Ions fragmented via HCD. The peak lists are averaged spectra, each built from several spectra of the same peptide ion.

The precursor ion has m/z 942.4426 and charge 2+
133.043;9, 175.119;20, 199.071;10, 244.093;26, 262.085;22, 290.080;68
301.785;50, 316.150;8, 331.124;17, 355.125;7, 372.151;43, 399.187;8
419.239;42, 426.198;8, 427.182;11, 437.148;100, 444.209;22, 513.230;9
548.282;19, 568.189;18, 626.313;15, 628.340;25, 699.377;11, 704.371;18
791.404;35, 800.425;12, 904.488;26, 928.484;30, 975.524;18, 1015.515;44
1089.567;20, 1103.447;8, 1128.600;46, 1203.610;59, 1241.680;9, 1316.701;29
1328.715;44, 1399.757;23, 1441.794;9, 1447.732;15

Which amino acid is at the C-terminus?
Arginine (R).

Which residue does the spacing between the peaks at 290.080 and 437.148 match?
The spacing of 147.068 matches phenylalanine (F), whose residue mass is 147.068.

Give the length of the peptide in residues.
A total of 16 residues.

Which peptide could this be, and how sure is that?
C[+57.0215]EFMINNALSGVEPFR
Probability correct: 0.99

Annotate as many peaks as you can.
175.119: y1 +R
419.239: y3 +PF
548.282: y4 +E
704.371: y6 +GV
791.404: y7 +S
904.488: y8 +L
975.524: y9 +A
1089.567: y10 +N
1203.610: y11 +N
1316.701: y12 +I
1447.732: y13 +M
290.080: b2 +C[+57.0215]E
437.148: b3 +F
568.189: b4 +M
133.043: a1
262.085: a2

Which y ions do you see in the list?
y1, y3, y4, y6, y7, y8, y9, y10, y11, y12 and y13.

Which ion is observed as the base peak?
The peak at m/z 437.148 comes from b3, that is, the first 3 residues (CEF), charge 1+.